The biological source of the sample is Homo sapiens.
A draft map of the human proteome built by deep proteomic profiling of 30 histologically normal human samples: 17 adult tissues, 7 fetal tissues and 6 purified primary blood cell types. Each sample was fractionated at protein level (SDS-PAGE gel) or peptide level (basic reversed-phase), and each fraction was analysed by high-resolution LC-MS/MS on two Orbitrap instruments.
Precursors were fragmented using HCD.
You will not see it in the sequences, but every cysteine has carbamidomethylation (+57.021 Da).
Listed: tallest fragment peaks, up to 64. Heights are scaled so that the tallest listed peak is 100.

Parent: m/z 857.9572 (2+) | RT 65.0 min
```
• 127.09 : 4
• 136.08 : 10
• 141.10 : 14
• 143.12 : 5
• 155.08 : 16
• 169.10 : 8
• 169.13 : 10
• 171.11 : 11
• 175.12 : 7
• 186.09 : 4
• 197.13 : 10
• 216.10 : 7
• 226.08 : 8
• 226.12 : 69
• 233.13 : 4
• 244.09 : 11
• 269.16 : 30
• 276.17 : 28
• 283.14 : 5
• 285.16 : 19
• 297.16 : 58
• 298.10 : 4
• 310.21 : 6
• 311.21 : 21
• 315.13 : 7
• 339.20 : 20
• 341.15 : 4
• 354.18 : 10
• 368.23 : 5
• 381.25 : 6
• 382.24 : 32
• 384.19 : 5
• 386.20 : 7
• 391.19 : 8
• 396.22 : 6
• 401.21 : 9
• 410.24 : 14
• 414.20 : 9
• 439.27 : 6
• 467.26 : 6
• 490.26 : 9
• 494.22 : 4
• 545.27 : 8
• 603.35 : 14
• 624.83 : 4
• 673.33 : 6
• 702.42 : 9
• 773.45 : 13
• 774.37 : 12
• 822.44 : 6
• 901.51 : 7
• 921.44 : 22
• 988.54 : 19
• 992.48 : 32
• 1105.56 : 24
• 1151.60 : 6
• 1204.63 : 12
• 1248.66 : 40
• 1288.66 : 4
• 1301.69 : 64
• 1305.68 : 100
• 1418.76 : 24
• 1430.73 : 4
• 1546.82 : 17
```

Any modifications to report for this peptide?
None to report.

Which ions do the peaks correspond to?
| m/z | ion |
|---|---|
| 127.09 | internal PG-CO |
| 136.08 | imm Y |
| 141.10 | a2 |
| 155.08 | internal PG |
| 169.10 | b2 |
| 216.10 | internal SQ |
| 226.12 | b3 |
| 269.16 | a4 |
| 276.17 | y2 |
| 297.16 | b4 |
| 339.20 | internal PGAI |
| 382.24 | a5 |
| 386.20 | internal SQAV |
| 391.19 | y3 |
| 396.22 | internal PGAIG |
| 410.24 | b5 |
| 439.27 | a6 |
| 467.26 | b6 |
| 490.26 | y4 |
| 603.35 | y5 |
| 624.83 | y11++ |
| 702.42 | y6 |
| 773.45 | y7 |
| 822.44 | y16++ |
| 901.51 | y8 |
| 988.54 | y9 |
| 1151.60 | y10 |
| 1248.66 | y11 |
| 1288.66 | y12-NH3 |
| 1305.68 | y12 |
| 1418.76 | y13 |
| 1546.82 | y15 |

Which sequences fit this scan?
APGAIGPYSQAVLVDRT, probability 99%
Apparently also in the isolation window: VANEPVLAFTQGSPER (2+, m/z 857.94): b2 171.11, y1 175.12, b3 285.16, y3 401.21, b4 414.20, y5 545.27, y6 673.33, y7 774.37, y8 921.44, y9 992.48, y10 1105.56, y11 1204.63, y12 1301.69, y13 1430.73